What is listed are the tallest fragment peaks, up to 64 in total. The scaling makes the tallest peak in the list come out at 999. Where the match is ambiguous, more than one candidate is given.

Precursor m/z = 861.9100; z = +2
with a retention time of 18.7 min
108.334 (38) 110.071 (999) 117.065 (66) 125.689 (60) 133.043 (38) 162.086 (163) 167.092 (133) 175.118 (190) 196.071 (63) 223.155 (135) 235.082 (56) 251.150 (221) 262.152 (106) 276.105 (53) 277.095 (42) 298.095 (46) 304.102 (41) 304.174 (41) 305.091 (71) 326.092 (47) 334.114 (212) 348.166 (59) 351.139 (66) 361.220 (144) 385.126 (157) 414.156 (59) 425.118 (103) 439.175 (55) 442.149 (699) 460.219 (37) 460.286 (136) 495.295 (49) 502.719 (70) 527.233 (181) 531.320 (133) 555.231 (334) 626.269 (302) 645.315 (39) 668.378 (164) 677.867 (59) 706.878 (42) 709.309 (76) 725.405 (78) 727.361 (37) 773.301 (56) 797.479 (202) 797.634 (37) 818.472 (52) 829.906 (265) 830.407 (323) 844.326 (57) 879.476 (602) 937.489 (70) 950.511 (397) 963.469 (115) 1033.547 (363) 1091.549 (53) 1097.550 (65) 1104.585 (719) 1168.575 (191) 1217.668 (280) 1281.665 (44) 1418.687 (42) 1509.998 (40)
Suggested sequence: (+57.02)-SC(+57.02)HLAM(+15.99)APNHAVVSR
Estimated probability: 0.75
Other possibilities: SC(+57.02)H(+57.02)LAM(+15.99)APNHAVVSR [0.15]
The fragments leave the site open.
Protein match: Lactotransferrin (LTF, P02788)
Residues: 607-621
Peak labels (top candidate): {"175.12": "y1", "262.15": "y2", "361.22": "y3", "460.29": "y4", "531.32": "y5", "668.38": "y6", "879.48": "y8", "950.51": "y9", "1097.55": "y10", "1168.58": "y11", "1281.67": "y12", "305.09": "b2", "442.15": "b3", "555.23": "b4", "626.27": "b5", "773.30": "b6", "1033.55": "y10-CH4SO", "1104.59": "y11-CH4SO", "1217.67": "y12-CH4SO", "709.31": "b6-CH4SO", "117.07": "a1", "277.10": "a2", "414.16": "a3", "829.91": "precursor-CH4SO 2+", "223.16": "internal HL-CO", "251.15": "internal HL", "298.10": "internal C(+57.02)H", "110.07": "H immonium", "133.04": "C(cam) immonium", "830.41": "precursor-CH4SO 2+ 13C"}

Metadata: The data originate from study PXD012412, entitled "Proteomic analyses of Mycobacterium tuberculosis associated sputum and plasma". The study covers Mycobacterium tuberculosis and Homo sapiens. The sample: extract: FASP tryptic digest. Enzymatic digestion was performed using trypsin. Tandem mass spectra were obtained on Q Exactive by means of HCD fragmentation.